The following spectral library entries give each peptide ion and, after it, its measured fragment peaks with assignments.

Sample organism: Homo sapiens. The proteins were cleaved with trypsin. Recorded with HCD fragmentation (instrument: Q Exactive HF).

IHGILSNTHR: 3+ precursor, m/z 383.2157
84.044	5	?
84.081	17	?
86.060	2	?
86.096	100	imm L/I
86.102	3	?
87.055	15	imm N
88.040	2	?
102.055	3	?
110.071	59	imm H
110.080	2	?
112.087	5	imm R-NH3
117.132	1	?
119.253	1	?
120.081	5	?
129.102	15	?
130.086	5	?
136.076	12	?
138.066	1	?
143.118	32	int. GI-CO
147.113	8	?
147.164	1	?
150.066	1	?
153.251	1	?
154.974	1	?
155.081	1	?
156.593	5	y2(2+)
158.093	3	y1-NH3
166.061	29	?
167.093	1	int. HG-CO
169.582	5	?
171.113	10	int. GI
175.119	29	y1
176.590	2	?
178.134	6	?
195.088	18	int. HG
207.116	5	y3(2+)
217.558	1	?
223.155	11	a2
231.165	2	?
234.124	14	?
247.111	2	?
251.150	24	b2
264.138	1	y4(2+)
265.120	1	?
267.785	1	?
280.178	1	a3
290.160	7	b3-H2O
294.171	1	?
303.570	2	?
307.654	2	y5(2+)
308.172	35	b3
312.178	20	y2
333.844	6	?
339.517	5	?
339.846	14	?
345.520	8	y9(3+)
364.195	6	y6(2+)
376.243	1	?
376.303	1	?
386.219	2	?
393.261	6	a4
413.226	16	y3
421.256	19	b4
440.737	2	y8-NH3(2+)
449.249	2	y8(2+)
490.280	3	?
508.290	2	?
509.261	2	y4-H2O
510.243	6	y4-NH3
517.780	3	y9(2+)
527.267	15	y4
534.335	2	b5
579.263	2	?
596.291	5	y5-H2O
597.274	12	y5-NH3
614.301	28	y5
623.854	1	?
709.373	2	y6-H2O
710.357	6	y6-NH3
727.386	20	y6
728.380	7	?
733.057	1	?
840.475	1	y7
893.438	1	?
897.487	2	y8
1178.791	1	?
ID confidence: near certain, 99%

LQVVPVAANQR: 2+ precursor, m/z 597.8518
83.931	3	?
83.936	2	?
84.044	15	imm Q-NH3
84.081	13	?
86.096	97	imm L/I
86.102	2	?
87.055	3	imm N
88.039	6	?
101.071	12	imm Q
102.055	10	?
110.071	6	?
112.087	3	imm R-NH3
115.086	3	?
120.081	21	?
129.065	2	?
129.102	17	?
130.086	2	?
131.118	17	?
133.043	3	?
133.060	3	?
136.076	16	?
147.113	3	?
155.081	5	?
155.117	2	?
158.092	2	y1-NH3
159.077	2	?
159.112	2	?
169.133	5	int. VP-CO
171.075	2	?
171.148	2	?
173.128	5	?
175.071	5	?
175.119	29	y1
178.053	3	?
183.113	2	?
185.164	2	?
186.087	5	int. AN
187.144	6	?
192.014	5	?
197.128	3	int. VP
199.107	17	?
200.139	16	?
203.066	17	?
204.134	2	?
210.026	19	?
215.139	2	?
221.076	6	?
225.123	10	b2-NH3
227.102	13	?
228.132	3	?
233.165	21	?
234.168	21	?
242.150	77	b2
254.159	2	?
255.144	8	?
261.158	10	?
263.102	2	?
272.171	81	?
303.565	4	?
318.093	8	?
341.219	35	b3
351.133	2	?
357.068	3	?
376.185	5	?
377.190	9	?
378.212	3	y7(2+)
387.017	5	?
430.228	6	?
453.245	2	int. PVAAN
559.289	5	y5
603.289	6	?
674.319	2	?
675.328	5	?
716.362	3	?
729.353	3	?
730.353	8	?
732.352	2	?
738.385	6	y7-NH3
744.372	2	?
755.415	100	y7
771.505	3	?
803.363	2	?
804.367	6	?
805.356	2	?
816.444	2	?
817.420	2	?
818.426	2	?
843.439	3	?
844.441	5	?
854.483	20	y8
953.554	23	y9
954.543	8	?
966.426	8	?
967.442	12	?
968.428	6	?
971.484	2	?
1055.528	2	?
1073.558	2	?
1096.467	8	?
1097.451	2	?
ID confidence: near certain, 99%